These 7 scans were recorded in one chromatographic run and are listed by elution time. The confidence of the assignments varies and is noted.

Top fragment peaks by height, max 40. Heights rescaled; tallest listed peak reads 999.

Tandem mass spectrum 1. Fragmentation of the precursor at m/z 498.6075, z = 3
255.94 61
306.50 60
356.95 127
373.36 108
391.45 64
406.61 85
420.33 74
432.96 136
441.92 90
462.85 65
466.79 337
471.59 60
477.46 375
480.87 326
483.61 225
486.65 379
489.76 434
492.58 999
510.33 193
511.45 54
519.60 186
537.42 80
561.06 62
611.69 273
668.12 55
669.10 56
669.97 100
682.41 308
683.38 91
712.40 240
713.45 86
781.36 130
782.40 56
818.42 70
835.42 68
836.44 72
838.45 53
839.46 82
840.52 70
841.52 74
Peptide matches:
- (tmtpro)-DVYVTTHTPR as its M+1 isotope 0.99
Interpreted peaks:
- y4^2, 255.94
- y5^2, 306.50
- y6^2, 356.95
- y3, 373.36
- y7^2, 406.61
- b1, 420.33
- b5-H2O^2, 432.96
- b5^2, 441.92
- b6-H2O^2, 483.61
- y4, 510.33
- y4 iso1, 511.45
- b2, 519.60
- y9^2, 537.42
- b7^2, 561.06
- b8^2, 611.69
- b3, 682.41
- b3 iso1, 683.38
- y6, 712.40
- y6 iso1, 713.45
- b4, 781.36
- b4 iso1, 782.40

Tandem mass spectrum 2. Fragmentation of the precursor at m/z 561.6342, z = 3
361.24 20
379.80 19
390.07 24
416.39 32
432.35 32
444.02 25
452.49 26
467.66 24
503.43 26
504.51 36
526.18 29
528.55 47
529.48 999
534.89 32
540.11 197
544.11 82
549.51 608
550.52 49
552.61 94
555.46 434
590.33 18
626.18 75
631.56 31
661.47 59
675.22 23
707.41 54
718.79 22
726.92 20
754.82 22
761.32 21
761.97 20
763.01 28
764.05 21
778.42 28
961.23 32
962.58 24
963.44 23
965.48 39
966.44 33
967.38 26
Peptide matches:
- (tmtpro)-VVATTQM(ox)QAADAR as its M+1 isotope 0.70
Interpreted peaks:
- y3, 361.24
- y4, 432.35
- y9^2, 504.51
- b10^2, 661.47
- y7, 778.42

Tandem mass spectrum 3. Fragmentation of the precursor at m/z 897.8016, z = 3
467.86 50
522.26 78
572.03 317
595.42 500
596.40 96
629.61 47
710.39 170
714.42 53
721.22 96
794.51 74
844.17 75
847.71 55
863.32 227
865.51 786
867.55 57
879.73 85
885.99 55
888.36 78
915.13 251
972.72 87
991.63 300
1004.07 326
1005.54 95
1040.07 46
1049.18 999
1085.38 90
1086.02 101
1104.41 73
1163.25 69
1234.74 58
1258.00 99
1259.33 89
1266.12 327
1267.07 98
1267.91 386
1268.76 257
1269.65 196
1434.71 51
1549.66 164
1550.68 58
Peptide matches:
- (tmtpro)-GC(cam)PEDAAVC(cam)AVDK(tmtpro)N(deam)GSK(tmtpro) 0.99
Interpreted peaks:
- b6^2, 467.86
- b2, 522.26
- y5^2, 572.03
- y3, 595.42
- y3 iso1, 596.40
- y6^2, 629.61
- y4, 710.39
- y8^2, 714.42
- y9^2, 794.51
- y10^2, 844.17
- b5, 863.32
- y11^2, 879.73
- y12^2, 915.13
- y13^2, 972.72
- b13^2, 991.63
- b7, 1005.54
- b14-H2O^2, 1040.07
- b14^2, 1049.18
- y15^2, 1086.02
- b8, 1104.41
- y6, 1258.00
- b11, 1434.71
- b12, 1549.66
- b12 iso1, 1550.68

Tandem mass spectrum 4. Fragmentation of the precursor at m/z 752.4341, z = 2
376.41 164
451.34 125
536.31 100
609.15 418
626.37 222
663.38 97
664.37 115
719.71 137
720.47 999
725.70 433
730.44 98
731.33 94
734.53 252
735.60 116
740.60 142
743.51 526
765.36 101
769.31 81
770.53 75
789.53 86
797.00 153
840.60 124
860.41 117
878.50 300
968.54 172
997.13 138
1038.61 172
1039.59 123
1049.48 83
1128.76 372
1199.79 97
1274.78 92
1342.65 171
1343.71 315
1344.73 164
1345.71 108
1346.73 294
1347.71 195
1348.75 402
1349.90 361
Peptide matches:
- (tmtpro)-AC(cam)GATLPALGLR 0.70
Interpreted peaks:
- b1, 376.41
- b2, 536.31
- y6, 626.37
- b4, 664.37
- precursor-H2O^2, 743.51
- b5, 765.36
- y8, 840.60
- b6-H2O, 860.41
- b6, 878.50
- y10, 968.54
- y11, 1128.76

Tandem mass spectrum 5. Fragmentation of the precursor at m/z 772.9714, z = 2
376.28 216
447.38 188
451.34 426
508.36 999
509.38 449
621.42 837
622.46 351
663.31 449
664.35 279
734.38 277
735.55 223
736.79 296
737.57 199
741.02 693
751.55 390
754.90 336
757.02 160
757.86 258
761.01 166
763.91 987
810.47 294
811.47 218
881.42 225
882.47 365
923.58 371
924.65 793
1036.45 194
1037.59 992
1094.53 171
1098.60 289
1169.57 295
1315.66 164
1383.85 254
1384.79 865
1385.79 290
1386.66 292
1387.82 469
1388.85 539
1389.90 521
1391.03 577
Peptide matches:
- (tmtpro)-AASEFILGK(tmtpro) as its M+1 isotope 0.99
Interpreted peaks:
- b1, 376.28
- b2, 447.38
- y1, 451.34
- y2, 508.36
- y2 iso1, 509.38
- y3, 621.42
- y3 iso1, 622.46
- b4, 663.31
- y4, 734.38
- precursor-H2O^2, 763.91
- b5, 810.47
- b6, 923.58

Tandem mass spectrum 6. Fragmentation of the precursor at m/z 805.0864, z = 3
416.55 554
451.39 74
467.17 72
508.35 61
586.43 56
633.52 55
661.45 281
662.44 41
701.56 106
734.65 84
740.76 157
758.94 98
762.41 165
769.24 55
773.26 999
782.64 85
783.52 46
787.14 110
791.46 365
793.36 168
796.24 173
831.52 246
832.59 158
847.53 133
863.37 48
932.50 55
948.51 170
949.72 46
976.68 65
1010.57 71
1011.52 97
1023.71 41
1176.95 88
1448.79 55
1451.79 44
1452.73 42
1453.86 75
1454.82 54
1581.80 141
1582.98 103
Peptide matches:
- (tmtpro)-GVELC(cam)FPEN(deam)ETPPEGK(tmtpro) as its M+1 isotope 0.50
- (tmtpro)-GVELC(cam)FPENETPPEGK(tmtpro) as its M+2 isotope 0.40
The 1 Da shift has two readings: isotope or deamidation.
Interpreted peaks, taking the likeliest candidate:
- y5^2, 416.55
- y1, 451.39
- y2, 508.35
- y4, 734.65
- b10^2, 740.76
- b11-H2O^2, 782.64
- b11^2, 791.46
- y5, 831.52
- y5 iso1, 832.59
- b5, 863.37
- y6, 932.50
- y14^2, 976.68
- b6, 1010.57
- b11, 1581.80
- b11 iso1, 1582.98

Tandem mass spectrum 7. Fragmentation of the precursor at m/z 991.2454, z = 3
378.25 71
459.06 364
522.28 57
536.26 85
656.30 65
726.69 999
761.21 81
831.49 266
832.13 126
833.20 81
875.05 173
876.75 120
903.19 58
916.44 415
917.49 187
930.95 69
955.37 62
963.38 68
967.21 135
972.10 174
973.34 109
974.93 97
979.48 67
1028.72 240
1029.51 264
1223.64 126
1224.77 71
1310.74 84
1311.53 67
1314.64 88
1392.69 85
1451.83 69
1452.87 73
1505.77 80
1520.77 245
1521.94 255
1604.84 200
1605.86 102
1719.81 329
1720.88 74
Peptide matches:
- (tmtpro)-VLLTDTLYSPLPPDLLPPEAAK(tmtpro) 0.90
Interpreted peaks:
- y6^2, 459.06
- y2, 522.28
- y11^2, 726.69
- b11^2, 761.21
- y13^2, 831.49
- y14^2, 875.05
- y6, 916.44
- y6 iso1, 917.49
- b15^2, 972.10
- b16^2, 1028.72
- y7, 1029.51
- b8, 1223.64
- b8 iso1, 1224.77
- b9, 1310.74
- y11, 1451.83
- y11 iso1, 1452.87
- b11, 1520.77
- b11 iso1, 1521.94

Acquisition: Sample species: Homo sapiens. Sample conditions: material: cultured cells; health: pancreatic ductal adenocarcinoma (KRAS mutant); extract: total peptides (global proteome); multiplexed conditions: SCH772984 1 uM vs vehicle (DMSO), 1 h and 24 h; fraction: 15. Protease used: trypsin. Data were collected with CID fragmentation on Orbitrap Fusion Lumos. The fragment scans are low resolution (about ±0.5 m/z).